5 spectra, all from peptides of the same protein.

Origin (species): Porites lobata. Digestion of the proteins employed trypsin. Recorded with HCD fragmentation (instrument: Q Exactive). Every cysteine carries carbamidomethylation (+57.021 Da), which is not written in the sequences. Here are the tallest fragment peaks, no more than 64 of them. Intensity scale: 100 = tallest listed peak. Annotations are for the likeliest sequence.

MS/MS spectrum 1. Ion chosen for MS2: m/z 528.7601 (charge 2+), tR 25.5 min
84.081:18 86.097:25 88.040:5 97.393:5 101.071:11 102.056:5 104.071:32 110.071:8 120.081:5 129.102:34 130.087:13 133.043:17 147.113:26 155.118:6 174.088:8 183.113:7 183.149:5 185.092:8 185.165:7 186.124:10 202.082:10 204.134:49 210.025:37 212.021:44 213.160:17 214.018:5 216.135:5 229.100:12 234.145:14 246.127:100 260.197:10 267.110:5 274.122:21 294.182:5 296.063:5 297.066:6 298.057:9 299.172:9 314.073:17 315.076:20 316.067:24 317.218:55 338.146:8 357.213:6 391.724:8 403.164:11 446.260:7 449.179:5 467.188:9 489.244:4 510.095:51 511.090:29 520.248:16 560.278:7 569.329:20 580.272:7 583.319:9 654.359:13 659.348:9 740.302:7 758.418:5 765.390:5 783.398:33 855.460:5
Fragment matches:
- y1, 147.113
- y2, 204.134
- y3, 317.218
- y4, 446.260
- y5, 583.319
- y6, 654.359
- y7, 783.398
- b2, 274.122
- b3, 403.164
- b6, 740.302
- y1-H2O, 129.102
- y1-NH3, 130.087
- y2-H2O, 186.124
- y7-H2O, 765.390
- a1, 133.043
- a2, 246.127
- parent-NH3++, 520.248
- internal HE, 267.110
- internal EAH, 338.146
- internal EAHE, 467.188
- Imm-K-NH3, 84.081
- Imm-L/I, 86.097
- Imm-E, 102.056
- Imm-H, 110.071
Ranking: {"CLEAHEIGK": "99%"}

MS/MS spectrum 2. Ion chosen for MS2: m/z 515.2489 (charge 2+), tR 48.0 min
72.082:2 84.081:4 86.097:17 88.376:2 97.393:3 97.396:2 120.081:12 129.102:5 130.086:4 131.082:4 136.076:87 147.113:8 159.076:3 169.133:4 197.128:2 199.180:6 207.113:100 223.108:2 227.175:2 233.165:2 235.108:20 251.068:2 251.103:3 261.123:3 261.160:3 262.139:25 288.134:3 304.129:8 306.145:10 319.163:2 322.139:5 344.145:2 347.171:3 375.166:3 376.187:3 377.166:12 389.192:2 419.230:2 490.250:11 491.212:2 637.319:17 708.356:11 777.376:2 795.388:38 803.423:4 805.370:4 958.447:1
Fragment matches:
- y1, 147.113
- y2, 262.139
- y3, 377.166
- y4, 490.250
- y5, 637.319
- y5++, 319.163
- y6, 708.356
- y7, 795.388
- y8, 958.447
- b2, 235.108
- b3, 322.139
- y1-H2O, 129.102
- y1-NH3, 130.086
- y7-H2O, 777.376
- y7-H2O++, 389.192
- b3-H2O, 304.129
- b4-H2O, 375.166
- a2, 207.113
- internal SA-CO, 131.082
- internal SA, 159.076
- internal YS-CO, 223.108
- internal FL-CO, 233.165
- internal YS, 251.103
- internal FL, 261.160
- internal SAF-H2O, 288.134
- internal SAF, 306.145
- internal LDD, 344.145
- internal FLD, 376.187
- internal SAFL, 419.230
- internal FLDD, 491.212
- Imm-K-NH3, 84.081
- Imm-L/I, 86.097
- Imm-F, 120.081
- Imm-Y, 136.076
Ranking: {"AYSAFLDDK": "99%"}

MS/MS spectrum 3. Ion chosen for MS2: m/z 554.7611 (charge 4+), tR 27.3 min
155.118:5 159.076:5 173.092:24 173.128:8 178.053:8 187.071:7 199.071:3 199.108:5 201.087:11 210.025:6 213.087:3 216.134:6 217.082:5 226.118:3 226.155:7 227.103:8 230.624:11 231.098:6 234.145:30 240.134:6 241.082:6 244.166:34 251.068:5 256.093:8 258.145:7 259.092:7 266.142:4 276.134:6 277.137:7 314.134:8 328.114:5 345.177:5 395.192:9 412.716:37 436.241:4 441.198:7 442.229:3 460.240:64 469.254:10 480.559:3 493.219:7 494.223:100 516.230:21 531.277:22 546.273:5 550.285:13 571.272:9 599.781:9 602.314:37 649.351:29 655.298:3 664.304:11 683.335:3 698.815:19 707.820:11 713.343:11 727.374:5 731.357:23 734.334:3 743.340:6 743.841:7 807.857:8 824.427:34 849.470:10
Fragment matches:
- y2, 234.145
- y4, 460.240
- y4++, 230.624
- y5, 531.277
- y5++, 266.142
- y6, 602.314
- y7, 731.357
- b2, 258.145
- b4, 516.230
- b10++, 571.272
- b11++, 599.781
- b12++, 664.304
- b13++, 707.820
- b14++, 743.340
- b15++, 807.857
- y2-H2O, 216.134
- y3-H2O, 345.177
- y3-H2O++, 173.092
- y4-H2O, 442.229
- y7-H2O, 713.343
- b2-H2O, 240.134
- b12-H2O++, 655.298
- b13-H2O++, 698.815
- b14-H2O++, 734.334
- internal SA, 159.076
- internal GE, 187.071
- internal ES-H2O, 199.071
- internal EP-CO, 199.108
- internal EA, 201.087
- internal ES, 217.082
- internal PK, 226.155
- internal EP, 227.103
- internal EE-CO, 231.098
- internal EE-H2O, 241.082
- internal EE, 259.092
- internal PES, 314.134
- b14++ iso1, 743.841
Ranking: {"KEEEPKEEAAGESAEAAPESK": "99%"}

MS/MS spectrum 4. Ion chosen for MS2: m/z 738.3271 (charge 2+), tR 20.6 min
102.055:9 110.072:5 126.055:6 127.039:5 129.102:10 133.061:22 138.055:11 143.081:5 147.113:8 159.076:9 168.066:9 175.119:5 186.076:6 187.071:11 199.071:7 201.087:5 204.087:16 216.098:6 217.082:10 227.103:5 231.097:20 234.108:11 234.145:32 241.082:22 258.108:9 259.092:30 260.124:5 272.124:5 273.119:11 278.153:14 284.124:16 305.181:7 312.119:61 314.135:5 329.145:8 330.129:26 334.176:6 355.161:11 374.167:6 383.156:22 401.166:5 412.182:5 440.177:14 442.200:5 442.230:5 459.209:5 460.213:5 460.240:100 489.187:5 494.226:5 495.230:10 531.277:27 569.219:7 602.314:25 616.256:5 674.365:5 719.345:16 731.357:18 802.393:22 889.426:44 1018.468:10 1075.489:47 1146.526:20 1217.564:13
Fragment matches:
- y1, 147.113
- y2, 234.145
- y4, 460.240
- y5, 531.277
- y6, 602.314
- y7, 731.357
- y8, 802.393
- y9, 889.426
- y10, 1018.468
- y11, 1075.489
- y12, 1146.526
- y13, 1217.564
- b2, 259.092
- b3, 330.129
- b4, 401.166
- y1-H2O, 129.102
- y4-H2O, 442.230
- b2-H2O, 241.082
- b3-H2O, 312.119
- b4-H2O, 383.156
- b5-H2O, 440.177
- b6-H2O, 569.219
- a1, 102.055
- a2, 231.097
- internal AA, 143.081
- internal SA, 159.076
- internal GE, 187.071
- internal ES-H2O, 199.071
- internal EA, 201.087
- internal ES, 217.082
- internal PE, 227.103
- internal AGE, 258.108
- internal EAA, 272.124
- internal PES, 314.135
- internal EAAG, 329.145
Ranking: {"EEAAGESAEAAPESK": "99%"}

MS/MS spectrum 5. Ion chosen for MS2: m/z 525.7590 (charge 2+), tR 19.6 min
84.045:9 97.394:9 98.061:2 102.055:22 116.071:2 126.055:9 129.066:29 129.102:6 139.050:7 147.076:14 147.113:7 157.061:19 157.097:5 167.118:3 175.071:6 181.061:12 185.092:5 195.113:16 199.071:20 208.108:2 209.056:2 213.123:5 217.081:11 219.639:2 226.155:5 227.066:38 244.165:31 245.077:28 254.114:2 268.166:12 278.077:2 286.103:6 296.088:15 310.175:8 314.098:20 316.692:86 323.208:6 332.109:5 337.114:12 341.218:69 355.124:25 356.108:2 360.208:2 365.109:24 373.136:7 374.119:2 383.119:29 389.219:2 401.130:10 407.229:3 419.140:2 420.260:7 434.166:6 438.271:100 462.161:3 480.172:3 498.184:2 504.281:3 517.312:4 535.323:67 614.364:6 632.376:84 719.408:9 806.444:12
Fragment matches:
- y1, 147.113
- y2, 244.165
- y3, 341.218
- y4, 438.271
- y5, 535.323
- y5++, 268.166
- y6, 632.376
- y6++, 316.692
- y7, 719.408
- y7++, 360.208
- y8, 806.444
- b2, 245.077
- b3, 332.109
- b4, 419.140
- y1-H2O, 129.102
- y2-H2O, 226.155
- y3-H2O, 323.208
- y4-H2O, 420.260
- b2-H2O, 227.066
- b3-H2O, 314.098
- b4-H2O, 401.130
- b5-H2O, 498.184
- a1, 102.055
- a2, 217.081
- internal SS-CO, 147.076
- internal SS-H2O, 157.061
- internal SP-CO, 157.097
- internal PP-CO, 167.118
- internal SS, 175.071
- internal SP, 185.092
- internal PP, 195.113
- internal PPPP, 389.219
- Imm-E-H2O, 84.045
Ranking: {"EDSSPPPPPK": "99%"}

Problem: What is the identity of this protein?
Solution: Failed axon connections protein (PLOB_00025530, A0ABN8NQE3).

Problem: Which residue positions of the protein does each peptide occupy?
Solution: EDSSPPPPPK (66-75), CLEAHEIGK (211-219), AYSAFLDDK (235-243), KEEEPKEEAAGESAEAAPESK (381-401), EEAAGESAEAAPESK (387-401).

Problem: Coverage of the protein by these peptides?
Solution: Sequence coverage: 49/422 residues, 12%.